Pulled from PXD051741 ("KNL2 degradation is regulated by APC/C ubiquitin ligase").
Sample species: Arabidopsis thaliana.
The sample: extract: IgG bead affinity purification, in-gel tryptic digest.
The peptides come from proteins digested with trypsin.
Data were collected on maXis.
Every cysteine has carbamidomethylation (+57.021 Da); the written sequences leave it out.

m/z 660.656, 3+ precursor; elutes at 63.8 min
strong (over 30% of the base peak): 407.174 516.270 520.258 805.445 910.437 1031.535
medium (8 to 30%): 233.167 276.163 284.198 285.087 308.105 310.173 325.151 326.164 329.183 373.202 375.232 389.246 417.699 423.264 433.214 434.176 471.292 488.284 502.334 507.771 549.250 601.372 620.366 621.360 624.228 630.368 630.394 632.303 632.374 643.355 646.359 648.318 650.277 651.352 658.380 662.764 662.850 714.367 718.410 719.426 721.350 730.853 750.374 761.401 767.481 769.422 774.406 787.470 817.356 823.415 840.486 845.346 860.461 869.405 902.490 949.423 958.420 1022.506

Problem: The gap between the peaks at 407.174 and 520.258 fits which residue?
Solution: They sit 113.084 apart, and that matches leucine or isoleucine (L/I) (residue mass 113.084).

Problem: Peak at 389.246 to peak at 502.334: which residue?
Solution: That is a gap of 113.088, so it matches leucine or isoleucine (L/I) (residue mass 113.084).

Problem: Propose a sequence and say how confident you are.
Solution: FCVLQWDPESSELITR (prob. 0.99)

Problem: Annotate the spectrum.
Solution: y(2) (276.16), y(3) (389.25), y(4) (502.33), y(6) (718.41), y(7) (805.45), y(9) (1031.54), y(9)^2 (516.27), y(12)^2 (730.85), b(2) (308.11), b(3) (407.17), b(4) (520.26), b(5) (648.32), b(7) (949.42), b(6)-NH3 (817.36)

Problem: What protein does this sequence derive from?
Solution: DNA damage-binding protein 1a (DDB1A, Q9M0V3), residues 87 to 102 (not unique: other genes encoding it, 1).

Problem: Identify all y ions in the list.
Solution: y2, y3, y4, y6, y7, y9 and y12.

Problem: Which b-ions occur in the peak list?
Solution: b2, b3, b4, b5 and b7.